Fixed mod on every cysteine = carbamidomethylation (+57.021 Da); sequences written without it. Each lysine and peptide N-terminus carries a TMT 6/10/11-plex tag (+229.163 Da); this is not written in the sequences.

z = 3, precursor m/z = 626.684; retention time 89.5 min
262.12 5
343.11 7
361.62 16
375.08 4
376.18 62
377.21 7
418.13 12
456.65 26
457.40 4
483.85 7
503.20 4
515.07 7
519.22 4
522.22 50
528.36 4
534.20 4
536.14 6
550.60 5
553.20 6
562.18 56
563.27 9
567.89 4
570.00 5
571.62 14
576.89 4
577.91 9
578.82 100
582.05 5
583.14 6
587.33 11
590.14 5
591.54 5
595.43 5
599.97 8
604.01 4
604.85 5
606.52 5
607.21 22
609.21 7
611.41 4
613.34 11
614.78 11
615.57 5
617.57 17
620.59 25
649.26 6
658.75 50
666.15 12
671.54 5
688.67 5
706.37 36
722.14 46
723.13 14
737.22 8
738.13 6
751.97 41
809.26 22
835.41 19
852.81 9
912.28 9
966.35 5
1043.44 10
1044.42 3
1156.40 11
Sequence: LPLSSNAMLCWK (prob. 99%)
Modified residues: only the fixed ones; Molecular formula: C79[13C]8H142N18[15N]2O21S2; Calculated mass: 1877.0309 Da; From protein: Huntingtin-interacting protein 1 (Hip1, Q8VD75); Neutral mass: 1877.030 Da
Fragment assignments: 343.11 -> b1, 361.62 -> y3^2, 376.18 -> y1, 377.21 -> y1 M+1, 418.13 -> y4^2, 456.65 -> b7^2, 519.22 -> y6^2, 522.22 -> b8^2, 553.20 -> b3, 562.18 -> y2, 563.27 -> y2 M+1, 578.82 -> b9^2, 620.59 -> precursor-H2O^3, 658.75 -> b10^2, 722.14 -> y3, 723.13 -> y3 M+1, 751.97 -> b11^2, 835.41 -> y4, 912.28 -> b7, 966.35 -> y5, 1043.44 -> b8, 1044.42 -> b8 M+1, 1156.40 -> b9

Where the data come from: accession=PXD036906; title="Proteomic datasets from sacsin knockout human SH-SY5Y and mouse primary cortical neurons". Species of origin: Mus musculus. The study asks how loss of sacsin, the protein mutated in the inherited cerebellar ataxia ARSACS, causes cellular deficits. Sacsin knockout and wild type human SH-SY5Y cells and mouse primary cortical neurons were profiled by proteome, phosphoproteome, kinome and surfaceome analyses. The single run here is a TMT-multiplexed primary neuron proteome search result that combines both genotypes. Proteins were subjected to digestion with trypsin. Which fragmentation method? CID. Fragment m/z values are accurate only to about 0.5.